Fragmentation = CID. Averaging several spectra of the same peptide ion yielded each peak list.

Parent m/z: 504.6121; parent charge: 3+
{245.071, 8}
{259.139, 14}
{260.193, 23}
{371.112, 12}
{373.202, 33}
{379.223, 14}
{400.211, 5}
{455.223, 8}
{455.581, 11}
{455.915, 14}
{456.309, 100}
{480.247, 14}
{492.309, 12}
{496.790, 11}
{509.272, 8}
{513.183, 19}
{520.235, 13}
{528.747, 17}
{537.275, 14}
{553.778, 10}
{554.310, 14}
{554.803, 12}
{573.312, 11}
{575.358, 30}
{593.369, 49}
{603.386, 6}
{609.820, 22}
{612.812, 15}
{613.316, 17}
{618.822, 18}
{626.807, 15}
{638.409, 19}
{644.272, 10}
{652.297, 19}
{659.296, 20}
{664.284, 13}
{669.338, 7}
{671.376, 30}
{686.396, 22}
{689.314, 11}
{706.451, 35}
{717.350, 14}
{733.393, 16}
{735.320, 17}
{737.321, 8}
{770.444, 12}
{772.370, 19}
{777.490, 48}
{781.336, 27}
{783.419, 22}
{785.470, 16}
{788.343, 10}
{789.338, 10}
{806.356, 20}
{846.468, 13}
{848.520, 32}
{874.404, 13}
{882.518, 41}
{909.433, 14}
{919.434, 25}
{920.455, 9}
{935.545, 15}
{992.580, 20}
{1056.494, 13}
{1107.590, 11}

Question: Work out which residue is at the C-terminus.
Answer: K = lysine.

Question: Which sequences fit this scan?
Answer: FKEDGSAALHPVIK [secure, 99%]

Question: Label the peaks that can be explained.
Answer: 456.309 (y4), 593.369 (y5), 777.490 (y7), 706.451 (y6), 848.520 (y8), 919.434 (b9), 260.193 (y2), 609.820 (y12-H2O²⁺), 806.356 (b8), 992.580 (y10), 618.822 (y12²⁺), 735.320 (b7), 528.747 (b10²⁺), 626.807 (b12²⁺), 935.545 (y9), 455.915 (y13³⁺ 13C), 259.139 (b2-NH3), 554.310 (y11²⁺), 664.284 (b6), 520.235 (b4), 1056.494 (b10), 554.803 (y11²⁺ 13C), 455.581 (y13³⁺), 1107.590 (y11), 496.790 (y10²⁺), 789.338 (b8-NH3), 788.343 (b8-H2O), 245.071 (int ED)